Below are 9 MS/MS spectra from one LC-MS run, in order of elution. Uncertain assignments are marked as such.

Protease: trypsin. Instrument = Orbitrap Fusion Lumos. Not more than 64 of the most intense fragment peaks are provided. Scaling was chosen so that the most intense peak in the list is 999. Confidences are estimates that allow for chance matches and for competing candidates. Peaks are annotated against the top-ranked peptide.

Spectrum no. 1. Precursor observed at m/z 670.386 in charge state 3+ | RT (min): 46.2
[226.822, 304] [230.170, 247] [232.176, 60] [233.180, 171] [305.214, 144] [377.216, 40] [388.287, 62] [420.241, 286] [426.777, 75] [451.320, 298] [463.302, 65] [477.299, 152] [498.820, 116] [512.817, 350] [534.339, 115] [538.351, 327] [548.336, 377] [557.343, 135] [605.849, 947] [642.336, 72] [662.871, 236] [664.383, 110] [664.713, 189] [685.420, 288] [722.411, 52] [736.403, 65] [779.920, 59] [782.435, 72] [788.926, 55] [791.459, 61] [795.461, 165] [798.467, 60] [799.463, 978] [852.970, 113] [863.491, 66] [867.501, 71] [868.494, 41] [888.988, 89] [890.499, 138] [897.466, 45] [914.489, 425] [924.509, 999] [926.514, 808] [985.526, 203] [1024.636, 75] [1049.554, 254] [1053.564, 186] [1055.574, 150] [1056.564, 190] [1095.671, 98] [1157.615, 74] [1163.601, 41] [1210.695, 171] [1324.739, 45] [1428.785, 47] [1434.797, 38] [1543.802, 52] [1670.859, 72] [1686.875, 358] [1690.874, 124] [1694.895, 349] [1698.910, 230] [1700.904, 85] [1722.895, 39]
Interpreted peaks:
mz,ion
451.320,y1 +K[TMTpro]
538.351,y2 +S
685.420,y3 +F
799.463,y4 +N
914.489,y5 +N[Deamidated]
985.526,y6 +A
1056.564,y7 +A
1157.615,y8 +T
795.461,y9++ +K[TMTpro]
420.241,b1 +[TMTpro]-D
426.777,b2++ +K[TMTpro]
477.299,b3++ +T
1024.636,b4 +A
512.817,b4++
1095.671,b5 +A
548.336,b5++
1210.695,b6 +N[Deamidated]
605.849,b6++
1324.739,b7 +N
662.871,b7++
736.403,b8++ +F
779.920,b9++ +S
782.435,y4-NH3
897.466,y5-NH3
664.383,precursor-H2O+++
664.713,precursor-NH3+++
305.214,whole tag
Proposed sequence: [TMTpro]-DK[TMTpro]TAAN[Deamidated]NFSK[TMTpro] (prob. 99%)
Formula: C70[13C]21H148N16[15N]6O27
Protein's organism: Bdellovibrio bacteriovorus

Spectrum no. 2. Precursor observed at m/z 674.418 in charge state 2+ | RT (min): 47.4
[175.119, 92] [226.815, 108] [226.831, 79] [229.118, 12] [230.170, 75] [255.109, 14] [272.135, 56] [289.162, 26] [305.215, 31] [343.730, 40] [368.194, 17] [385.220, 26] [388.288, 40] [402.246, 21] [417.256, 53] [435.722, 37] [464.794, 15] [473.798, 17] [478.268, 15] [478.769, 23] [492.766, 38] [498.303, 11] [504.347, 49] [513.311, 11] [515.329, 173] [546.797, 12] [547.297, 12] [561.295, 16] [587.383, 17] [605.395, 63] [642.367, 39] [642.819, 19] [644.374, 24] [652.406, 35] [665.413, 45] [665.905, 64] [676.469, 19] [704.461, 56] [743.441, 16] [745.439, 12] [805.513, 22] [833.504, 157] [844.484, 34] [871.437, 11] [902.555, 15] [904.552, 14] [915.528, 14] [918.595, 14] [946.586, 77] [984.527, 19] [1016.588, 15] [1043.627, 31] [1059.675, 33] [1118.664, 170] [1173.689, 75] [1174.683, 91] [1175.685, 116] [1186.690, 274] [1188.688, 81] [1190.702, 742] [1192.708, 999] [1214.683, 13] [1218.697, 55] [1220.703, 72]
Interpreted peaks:
mz,ion
175.119,y1 +R
289.162,y2 +N
402.246,y3 +L
515.329,y4 +L
644.374,y5 +E
743.441,y6 +V
844.484,y7 +T
915.528,y8 +A
504.347,b2 +K[TMTpro]A
605.395,b3 +T
704.461,b4 +V
833.504,b5 +E
417.256,b5++
946.586,b6 +L
473.798,b6++
1059.675,b7 +L
272.135,y2-NH3
385.220,y3-NH3
498.303,y4-NH3
587.383,b3-H2O
343.730,b4-H2O++
464.794,b6-H2O++
676.469,a4
805.513,a5
918.595,a6
665.413,precursor-H2O++
665.905,precursor-NH3++
305.215,whole tag
Proposed sequence: K[TMTpro]ATVELLNR (prob. 80%); [TMTpro]-KATVELLNR (prob. 15%)
Same sequence; the site is what is uncertain.

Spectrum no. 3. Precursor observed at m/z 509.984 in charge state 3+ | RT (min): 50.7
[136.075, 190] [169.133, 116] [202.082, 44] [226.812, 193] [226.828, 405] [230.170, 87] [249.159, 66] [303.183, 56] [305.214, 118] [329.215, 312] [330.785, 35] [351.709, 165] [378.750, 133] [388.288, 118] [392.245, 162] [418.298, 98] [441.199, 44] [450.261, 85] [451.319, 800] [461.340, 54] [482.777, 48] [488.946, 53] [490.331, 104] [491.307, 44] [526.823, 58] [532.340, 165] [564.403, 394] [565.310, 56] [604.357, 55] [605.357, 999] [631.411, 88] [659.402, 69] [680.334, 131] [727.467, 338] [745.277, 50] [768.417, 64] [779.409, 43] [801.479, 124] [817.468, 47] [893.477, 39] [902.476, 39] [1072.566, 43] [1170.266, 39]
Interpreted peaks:
mz,ion
451.319,y1 +K[TMTpro]
564.403,y2 +L
727.467,y3 +Y
490.331,b2 +K[TMTpro]G
605.357,b3 +D
303.183,b3++
351.709,b4++ +P
801.479,b5 +V
482.777,b6++ +Y
136.075,Imm-Y
305.214,whole tag
Proposed sequence: K[TMTpro]GDPVYLK[TMTpro] (prob. 75%); [TMTpro]-KGDPVYLK[TMTpro] (prob. 15%)
Same sequence; the site is what is uncertain.

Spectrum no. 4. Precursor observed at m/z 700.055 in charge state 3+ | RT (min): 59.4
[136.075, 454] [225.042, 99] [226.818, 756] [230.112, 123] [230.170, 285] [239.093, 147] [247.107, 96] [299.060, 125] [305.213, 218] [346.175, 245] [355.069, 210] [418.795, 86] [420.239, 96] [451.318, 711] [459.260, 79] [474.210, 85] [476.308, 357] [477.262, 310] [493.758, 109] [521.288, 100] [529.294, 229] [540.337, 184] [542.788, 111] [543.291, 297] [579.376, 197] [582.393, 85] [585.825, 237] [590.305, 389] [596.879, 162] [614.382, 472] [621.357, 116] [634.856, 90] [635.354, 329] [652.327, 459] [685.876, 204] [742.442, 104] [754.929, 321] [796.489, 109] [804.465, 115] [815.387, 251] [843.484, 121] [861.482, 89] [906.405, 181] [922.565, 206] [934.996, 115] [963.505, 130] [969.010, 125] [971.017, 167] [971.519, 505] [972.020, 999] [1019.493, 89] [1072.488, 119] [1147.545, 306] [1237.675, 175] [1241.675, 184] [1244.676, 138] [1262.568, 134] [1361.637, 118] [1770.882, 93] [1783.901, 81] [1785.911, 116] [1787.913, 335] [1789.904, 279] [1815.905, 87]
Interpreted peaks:
mz,ion
590.305,y5
906.405,y8 +SND
1019.493,y9 +L
1147.545,y10 +Q
1262.568,y11 +D
1361.637,y12 +V
418.795,b2++ +[TMTpro]-K[TMTpro]V
476.308,b3++ +D
540.337,b4++ +Q
596.879,b5++ +L
754.929,b8++ +SND
804.465,b9++ +V
861.482,b10++ +N
474.210,y4-NH3
305.213,whole tag
Proposed sequence: [TMTpro]-K[TMTpro]VDQLSNDVNAMR (prob. 99%)
Formula: C76[13C]14H154N22[15N]4O28S

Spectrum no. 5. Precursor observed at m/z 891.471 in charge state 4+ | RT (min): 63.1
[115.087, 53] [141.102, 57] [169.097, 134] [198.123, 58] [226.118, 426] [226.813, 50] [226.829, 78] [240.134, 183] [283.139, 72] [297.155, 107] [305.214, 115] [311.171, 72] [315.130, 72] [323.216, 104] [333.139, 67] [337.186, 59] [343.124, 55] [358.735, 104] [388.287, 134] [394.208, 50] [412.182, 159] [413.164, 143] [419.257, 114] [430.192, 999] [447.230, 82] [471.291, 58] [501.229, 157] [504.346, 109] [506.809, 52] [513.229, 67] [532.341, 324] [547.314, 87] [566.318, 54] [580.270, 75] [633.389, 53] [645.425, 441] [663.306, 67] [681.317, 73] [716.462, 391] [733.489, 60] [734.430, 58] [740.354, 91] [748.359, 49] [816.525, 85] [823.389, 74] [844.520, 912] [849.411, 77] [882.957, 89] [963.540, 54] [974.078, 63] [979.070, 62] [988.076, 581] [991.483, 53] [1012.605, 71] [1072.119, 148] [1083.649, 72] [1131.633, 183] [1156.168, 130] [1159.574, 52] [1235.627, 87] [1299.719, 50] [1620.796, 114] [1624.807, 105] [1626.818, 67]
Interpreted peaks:
mz,ion
333.139,y3 +QGE
430.192,y4 +P
501.229,y5 +A
740.354,y8 +PAA
419.257,b1 +[TMTpro]-N
532.341,b2 +L
645.425,b3 +L
716.462,b4 +A
844.520,b5 +Q
1012.605,b7 +PA
1083.649,b8 +A
988.076,b14++
1072.119,b16++ +PA
1156.168,b18++ +PA
315.130,y3-H2O
412.182,y4-H2O
413.164,y4-NH3
823.389,y9-H2O
979.070,b14-H2O++
504.346,a2
816.525,a5
141.102,internal PA-CO
169.097,internal PA
198.123,internal QP-CO
226.118,internal QP
240.134,internal PAA
283.139,internal PQG
297.155,internal AQP
311.171,internal PAAA
337.186,internal PAPA
394.208,internal PAPQ
513.229,internal PQADT
580.270,internal PAPQAD
633.389,internal EAK[TMTpro]
305.214,whole tag
Proposed sequence: [TMTpro]-NLLAQPAAGTTEAK[TMTpro]PAPAPQADTPAAAPQGE (prob. 90%)
Formula: C143[13C]14H254N38[15N]4O51

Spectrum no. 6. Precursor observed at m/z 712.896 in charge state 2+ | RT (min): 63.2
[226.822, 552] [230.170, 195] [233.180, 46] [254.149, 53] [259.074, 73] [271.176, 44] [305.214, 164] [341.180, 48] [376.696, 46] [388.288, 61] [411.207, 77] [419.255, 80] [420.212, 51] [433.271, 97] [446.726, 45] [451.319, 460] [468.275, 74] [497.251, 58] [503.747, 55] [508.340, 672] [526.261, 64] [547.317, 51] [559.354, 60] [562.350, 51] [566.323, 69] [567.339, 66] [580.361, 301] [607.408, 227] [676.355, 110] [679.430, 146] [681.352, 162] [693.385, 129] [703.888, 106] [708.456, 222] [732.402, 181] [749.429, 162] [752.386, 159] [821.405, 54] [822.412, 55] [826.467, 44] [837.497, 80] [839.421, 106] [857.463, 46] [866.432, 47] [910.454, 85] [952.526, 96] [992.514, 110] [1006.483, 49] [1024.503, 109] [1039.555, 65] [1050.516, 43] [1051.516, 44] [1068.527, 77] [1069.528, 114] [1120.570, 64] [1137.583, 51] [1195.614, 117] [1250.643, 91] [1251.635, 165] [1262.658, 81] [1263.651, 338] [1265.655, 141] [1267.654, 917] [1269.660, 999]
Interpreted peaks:
mz,ion
559.354,y5
749.429,y6 +W[Trp->Kynurenin]
992.514,y8 +NE
433.271,b1 +[TMTpro]-Q
547.317,b2 +N
676.355,b3 +E
866.432,b4 +W[Trp->Kynurenin]
1024.503,b6 +GT
1137.583,b7 +L
271.176,y2-NH3
732.402,y6-NH3
1006.483,b6-H2O
1120.570,b7-NH3
703.888,precursor-H2O++
305.214,whole tag
Proposed sequence: [TMTpro]-QNEW[Trp->Kynurenin]GTLLR (prob. 40%)

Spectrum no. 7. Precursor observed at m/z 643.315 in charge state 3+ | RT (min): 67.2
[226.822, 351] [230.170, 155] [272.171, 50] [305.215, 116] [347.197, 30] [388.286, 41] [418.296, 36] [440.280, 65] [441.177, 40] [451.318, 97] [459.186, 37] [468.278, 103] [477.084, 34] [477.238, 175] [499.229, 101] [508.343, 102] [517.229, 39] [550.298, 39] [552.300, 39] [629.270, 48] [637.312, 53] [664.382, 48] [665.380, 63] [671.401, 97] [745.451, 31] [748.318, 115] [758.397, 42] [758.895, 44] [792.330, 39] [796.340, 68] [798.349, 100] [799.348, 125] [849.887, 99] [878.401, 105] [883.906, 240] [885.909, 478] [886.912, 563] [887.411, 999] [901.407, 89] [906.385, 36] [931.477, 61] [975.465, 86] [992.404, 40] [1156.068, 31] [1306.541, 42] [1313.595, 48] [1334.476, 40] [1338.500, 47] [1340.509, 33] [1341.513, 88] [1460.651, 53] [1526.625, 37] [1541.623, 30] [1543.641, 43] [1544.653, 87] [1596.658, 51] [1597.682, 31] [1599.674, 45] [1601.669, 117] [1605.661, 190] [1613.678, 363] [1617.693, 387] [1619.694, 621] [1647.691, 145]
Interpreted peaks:
mz,ion
451.318,y1 +K[TMTpro]
508.343,y2 +G
671.401,y3 +Y
477.238,y5++ +ME[Cation:Na]
1313.595,y9
1460.651,y10 +F
468.278,b1 +[TMTpro]-Y
975.465,b6
440.280,a1
637.312,precursor-H2O+++
305.215,whole tag
Proposed sequence: [TMTpro]-YFGTSDMEYGK[TMTpro] plus a sodium ion in place of a proton (+21.982 Da), site not determined (prob. 35%)

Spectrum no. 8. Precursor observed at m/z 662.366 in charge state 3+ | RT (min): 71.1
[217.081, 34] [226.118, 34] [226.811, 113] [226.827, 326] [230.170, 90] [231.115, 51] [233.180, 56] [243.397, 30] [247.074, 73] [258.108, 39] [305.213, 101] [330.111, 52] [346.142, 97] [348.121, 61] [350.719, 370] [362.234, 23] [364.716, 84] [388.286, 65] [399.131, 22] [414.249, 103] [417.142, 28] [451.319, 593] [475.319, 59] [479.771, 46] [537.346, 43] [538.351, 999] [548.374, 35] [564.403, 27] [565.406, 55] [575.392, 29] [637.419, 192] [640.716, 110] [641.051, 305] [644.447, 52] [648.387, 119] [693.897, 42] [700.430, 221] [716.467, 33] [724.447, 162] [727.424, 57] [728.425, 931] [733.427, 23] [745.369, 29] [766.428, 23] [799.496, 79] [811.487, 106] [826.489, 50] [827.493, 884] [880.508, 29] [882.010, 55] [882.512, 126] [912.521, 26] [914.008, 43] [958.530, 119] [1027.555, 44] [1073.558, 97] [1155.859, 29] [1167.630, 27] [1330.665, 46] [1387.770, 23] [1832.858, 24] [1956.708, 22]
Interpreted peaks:
mz,ion
451.319,y1 +K[TMTpro]
538.351,y2 +S
637.419,y3 +V
724.447,y4 +S
811.487,y5 +S
912.521,y6 +T
1027.555,y7 +D
362.234,b1 +[TMTpro]-G
475.319,b2 +L
728.425,b5 +D[Dehydrated]GV
827.493,b6 +V
958.530,b7 +M
1073.558,b8 +D
1330.665,b11-H2O
700.430,a5
799.496,a6
217.081,internal DT
231.115,internal VM
247.074,internal MD
330.111,internal MDT-H2O
346.142,internal VMD
348.121,internal MDT
305.213,whole tag
Proposed sequence: [TMTpro]-GLD[Dehydrated]GVVMDTSSVSK[TMTpro] (prob. 85%)
Formula: C73[13C]14H147N17[15N]4O28S
Protein's organism: Bdellovibrio bacteriovorus

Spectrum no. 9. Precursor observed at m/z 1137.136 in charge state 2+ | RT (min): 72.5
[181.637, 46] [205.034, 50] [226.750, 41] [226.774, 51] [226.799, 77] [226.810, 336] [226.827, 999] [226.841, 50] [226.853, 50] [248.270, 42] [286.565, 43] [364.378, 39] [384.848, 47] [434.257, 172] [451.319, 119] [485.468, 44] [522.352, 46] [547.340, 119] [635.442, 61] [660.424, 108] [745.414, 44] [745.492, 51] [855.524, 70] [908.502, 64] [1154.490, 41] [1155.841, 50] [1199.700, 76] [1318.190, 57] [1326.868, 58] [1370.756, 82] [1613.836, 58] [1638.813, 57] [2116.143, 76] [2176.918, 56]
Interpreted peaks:
mz,ion
451.319,y1 +K[TMTpro]
522.352,y2 +A
635.442,y3 +L
855.524,y5 +GY
1199.700,y9
1370.756,y11 +GN
1613.836,y13 +QN[Deamidated]
434.257,b1 +[TMTpro]-E
547.340,b2 +I
660.424,b3 +I
1638.813,b13
Proposed sequence: [TMTpro]-EIIQN[Deamidated]GNGSISGYLAK[TMTpro] (prob. 80%); [TMTpro]-EIIQNGN[Deamidated]GSISGYLAK[TMTpro] (prob. 10%)
Protein's organism: Bdellovibrio bacteriovorus